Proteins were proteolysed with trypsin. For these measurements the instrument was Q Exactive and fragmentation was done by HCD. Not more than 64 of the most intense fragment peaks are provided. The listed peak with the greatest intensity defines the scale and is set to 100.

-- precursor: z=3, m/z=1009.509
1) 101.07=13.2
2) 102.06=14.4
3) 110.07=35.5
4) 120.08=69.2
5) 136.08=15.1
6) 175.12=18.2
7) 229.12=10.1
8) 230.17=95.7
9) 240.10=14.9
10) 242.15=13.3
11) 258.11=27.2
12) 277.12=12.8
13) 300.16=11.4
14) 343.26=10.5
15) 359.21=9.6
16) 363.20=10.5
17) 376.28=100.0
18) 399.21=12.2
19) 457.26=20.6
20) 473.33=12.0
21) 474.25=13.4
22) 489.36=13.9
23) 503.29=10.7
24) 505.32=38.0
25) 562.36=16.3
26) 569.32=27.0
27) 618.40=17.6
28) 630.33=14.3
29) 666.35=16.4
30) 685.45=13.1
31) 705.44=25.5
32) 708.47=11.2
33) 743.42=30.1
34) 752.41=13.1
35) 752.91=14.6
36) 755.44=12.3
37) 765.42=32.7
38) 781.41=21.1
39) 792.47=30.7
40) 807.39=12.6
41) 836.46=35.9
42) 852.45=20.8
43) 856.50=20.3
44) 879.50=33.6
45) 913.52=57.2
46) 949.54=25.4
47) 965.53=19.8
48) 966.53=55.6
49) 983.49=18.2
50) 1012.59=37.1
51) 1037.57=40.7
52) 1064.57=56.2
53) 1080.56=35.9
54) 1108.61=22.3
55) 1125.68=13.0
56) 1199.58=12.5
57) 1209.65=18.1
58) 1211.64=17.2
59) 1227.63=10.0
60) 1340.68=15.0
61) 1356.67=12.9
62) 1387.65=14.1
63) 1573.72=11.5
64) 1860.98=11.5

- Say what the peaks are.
  175.12: y1+
399.21: y3+
569.32: y5+
983.49: y9+
1199.58: y11+
1387.65: y13+
1573.72: y15+
630.33: b4+
743.42: b5+
856.50: b6+
913.52: b7+
1012.59: b8+
1125.68: b9+
300.16: int EGL
101.07: imm Q
102.06: imm E
110.07: imm H
230.17: cleaved tag

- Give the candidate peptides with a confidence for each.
  (+229.16)-DPTSLLGVLQAEADSTSEGLEDAVHSR - secure

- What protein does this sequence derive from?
  Inverted formin-2 (INF2, Q27J81), residues 1133 to 1159.

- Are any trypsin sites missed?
  No site was missed.

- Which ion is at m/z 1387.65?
  That's y13+ at m/z 1387.65, in other words the last 13 residues (STSEGLEDAVHSR), charge 1+.